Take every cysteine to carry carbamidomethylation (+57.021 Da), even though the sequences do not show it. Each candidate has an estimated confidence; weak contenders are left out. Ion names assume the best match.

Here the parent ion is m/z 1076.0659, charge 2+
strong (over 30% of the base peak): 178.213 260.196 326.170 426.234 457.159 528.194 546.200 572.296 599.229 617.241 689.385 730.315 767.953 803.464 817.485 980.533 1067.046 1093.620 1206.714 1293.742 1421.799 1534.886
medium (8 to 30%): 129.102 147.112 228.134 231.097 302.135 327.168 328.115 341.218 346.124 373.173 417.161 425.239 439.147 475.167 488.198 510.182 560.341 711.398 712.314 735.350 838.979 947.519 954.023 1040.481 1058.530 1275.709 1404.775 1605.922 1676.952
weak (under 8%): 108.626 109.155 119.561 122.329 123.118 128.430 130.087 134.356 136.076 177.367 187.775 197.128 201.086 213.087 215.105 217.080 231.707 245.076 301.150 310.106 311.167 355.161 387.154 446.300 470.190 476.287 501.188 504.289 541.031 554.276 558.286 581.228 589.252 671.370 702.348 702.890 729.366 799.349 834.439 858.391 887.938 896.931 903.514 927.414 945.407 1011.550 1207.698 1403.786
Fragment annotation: y1+ (147.112); y2+ (260.196); y4+ (446.300); y5+ (560.341); y6+ (689.385); y7+ (817.485); y8+ (980.533); y9+ (1093.620); y10+ (1206.714); y11+ (1293.742); y12+ (1421.799); y12++ (711.398); y13+ (1534.886); y13++ (767.953); y14+ (1605.922); y14++ (803.464); y15+ (1676.952); y15++ (838.979); y16++ (903.514); y17++ (954.023); y18++ (1011.550); b2+ (245.076); b3+ (346.124); b4+ (475.167); b5+ (546.200); b6+ (617.241); b7+ (730.315); b8+ (858.391); b9+ (945.407); b16++ (896.931); y1-H2O+ (129.102); y1-NH3+ (130.087); y6-H2O+ (671.370); y11-H2O+ (1275.709); y12-H2O+ (1403.786); y12-NH3+ (1404.775); y12-NH3++ (702.890); b3-H2O+ (328.115); b4-H2O+ (457.159); b5-H2O+ (528.194); b6-H2O+ (599.229); b7-H2O+ (712.314); b9-H2O+ (927.414); b10-H2O+ (1040.481); b16-H2O++ (887.938); a2+ (217.080); a6+ (589.252); p-H2O++ (1067.046); internal EA (201.086); internal TE-H2O (213.087); internal TE (231.097); internal NSV (301.150); internal TEA (302.135); internal TEAA (373.173); internal DTEA (417.161); imm. Y (136.076); y10+ iso1 (1207.698)
Candidates, best first:
- EDTEAAIQSILYKENSVIK [99%]
Modified residues: none
Molecular formula: C94H155N23O34
Theoretical neutral mass: 2150.1107 Da
Precursor mass error: +3.1 ppm
Bonds covered: 18 of 18
Measured neutral mass: 2150.117 Da
Stretches of unproven order: none

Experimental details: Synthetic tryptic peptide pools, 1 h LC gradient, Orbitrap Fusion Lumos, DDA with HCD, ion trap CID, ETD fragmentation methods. Conditions of this sample: run type: standard; material: synthetic tryptic peptide pool. Fragmentation: HCD. Source: synthetic peptides.